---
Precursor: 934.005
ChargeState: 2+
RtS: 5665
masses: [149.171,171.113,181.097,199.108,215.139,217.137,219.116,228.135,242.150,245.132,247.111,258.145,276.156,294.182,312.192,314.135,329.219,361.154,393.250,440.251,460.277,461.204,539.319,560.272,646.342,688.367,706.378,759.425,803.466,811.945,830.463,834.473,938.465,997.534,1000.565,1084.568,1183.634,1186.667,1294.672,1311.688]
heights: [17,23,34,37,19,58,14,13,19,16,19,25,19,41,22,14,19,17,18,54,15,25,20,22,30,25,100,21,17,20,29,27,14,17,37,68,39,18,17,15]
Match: MLPTLQVSYKPTDFVK (prob. 0.98)
Molecular formula: C87H139N19O24S | Share of listed intensity explained: 58% | Cleavages seen: 8 of 15 | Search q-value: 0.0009 | From protein: Major outer membrane protein (HMPREF0397_1003, D5RCR8) | Position in protein: 316-331 | Protein's organism: Fusobacterium nucleatum | Peptide ends: one end was not made by the enzyme | Stretches of unproven order: M1-L2, P3-L5, P11-D13, F14-K16
Fragment ions:
- 217.137: a2
- 245.132: b2
- 294.182: internal LPT-H2O
- 312.192: internal LPT
- 314.135: internal PTD
- 393.250: y3
- 440.251: internal PTLQ
- 461.204: internal PTDF
- 539.319: internal PTLQV
- 560.272: internal PTDFV
- 688.367: y6-H2O
- 706.378: y6
- 811.945: y14(2+)
- 834.473: y7
- 997.534: y8
- 1084.568: y9
- 1183.634: y10
- 1294.672: y11-NH3
- 1311.688: y11

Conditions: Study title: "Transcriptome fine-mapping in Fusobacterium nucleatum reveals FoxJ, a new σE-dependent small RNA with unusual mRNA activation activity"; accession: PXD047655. The biological source of the sample is Fusobacterium nucleatum subsp. nucleatum ATCC 23726. Digested with trypsin. The mass spectrometer used was Orbitrap Fusion, with HCD as the fragmentation method.